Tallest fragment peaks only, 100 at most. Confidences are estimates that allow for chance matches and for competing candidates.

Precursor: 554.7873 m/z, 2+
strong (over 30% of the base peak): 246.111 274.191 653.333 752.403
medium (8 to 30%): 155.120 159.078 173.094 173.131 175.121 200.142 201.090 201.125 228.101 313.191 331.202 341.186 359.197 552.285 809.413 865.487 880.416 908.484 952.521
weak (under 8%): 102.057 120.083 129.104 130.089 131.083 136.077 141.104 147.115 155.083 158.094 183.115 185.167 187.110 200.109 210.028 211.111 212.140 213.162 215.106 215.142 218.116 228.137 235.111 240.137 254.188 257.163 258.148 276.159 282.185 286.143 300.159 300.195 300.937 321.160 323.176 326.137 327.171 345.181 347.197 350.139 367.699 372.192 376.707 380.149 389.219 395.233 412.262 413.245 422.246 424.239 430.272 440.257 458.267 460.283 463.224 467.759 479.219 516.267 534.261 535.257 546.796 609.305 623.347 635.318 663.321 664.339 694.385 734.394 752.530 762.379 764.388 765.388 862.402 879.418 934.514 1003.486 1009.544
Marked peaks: imm E = 102.057, y1-H2O = 129.104, y1-NH3 = 130.089, imm Y = 136.077, y1 = 147.115, a2 = 173.094, b2 = 201.090, y2-H2O = 258.148, y2 = 276.159, b3 = 300.159, y3 = 347.197, y4 = 460.283, y5 = 623.347, y6 = 694.385, b7 = 762.379, y7 = 809.413, y8 = 908.484
Leading candidate: AEVDAYLAEK
Certainty: high, 99%
Close rivals: -
Modifications: none | Monoisotopic mass: 1107.5448 Da | Intensity explained: 17% | Order taken from the database: A1-E2

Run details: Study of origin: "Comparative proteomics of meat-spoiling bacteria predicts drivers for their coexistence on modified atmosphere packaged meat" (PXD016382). Sample details: material: bacterial cells; medium: meat simulation medium; time: exponential growth phase. The protease here was trypsin. Instrument used: Q Exactive HF-X. Fragmentation used: HCD.